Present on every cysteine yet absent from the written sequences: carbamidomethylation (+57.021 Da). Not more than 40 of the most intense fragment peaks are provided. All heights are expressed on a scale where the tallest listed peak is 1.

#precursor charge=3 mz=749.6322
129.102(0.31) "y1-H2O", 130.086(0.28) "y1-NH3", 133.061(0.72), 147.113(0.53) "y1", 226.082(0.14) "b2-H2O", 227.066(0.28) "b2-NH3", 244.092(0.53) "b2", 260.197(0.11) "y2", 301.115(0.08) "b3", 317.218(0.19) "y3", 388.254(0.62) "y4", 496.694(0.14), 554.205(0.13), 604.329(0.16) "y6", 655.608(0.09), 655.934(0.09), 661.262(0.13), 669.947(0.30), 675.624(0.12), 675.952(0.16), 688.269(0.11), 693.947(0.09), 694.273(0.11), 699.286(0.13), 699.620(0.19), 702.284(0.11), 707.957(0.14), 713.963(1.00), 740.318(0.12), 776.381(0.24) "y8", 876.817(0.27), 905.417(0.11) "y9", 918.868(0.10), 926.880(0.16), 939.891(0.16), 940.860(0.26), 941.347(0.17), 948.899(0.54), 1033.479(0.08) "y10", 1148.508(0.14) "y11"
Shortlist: {"DQGGYT(+79.97)MHQDQEGDTDAGLK selected as M+1": 0.80, "DQGGY(+79.97)TMHQDQEGDTDAGLK selected as M+1": 0.20}
These differ only in where the modification sits.
Protein match: Microtubule-associated protein tau (MAPT, P10636)
Residues: 25-44

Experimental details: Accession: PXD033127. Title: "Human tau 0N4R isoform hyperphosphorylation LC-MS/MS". This one is from Homo sapiens. Recombinant tau reduced (DTT), alkylated (iodoacetamide), trypsin digested; nanoUPLC C18 2-40% B over 30 min; Q Exactive Orbitrap, resolution 35000, m/z 380-1500, top 20 HCD. Experimental condition: material: recombinant tau 0N4R protein; genotype: wild type tau; treatment: PKA then SAPK4 phosphorylation. The digestion used trypsin. The instrument in this experiment was Q Exactive.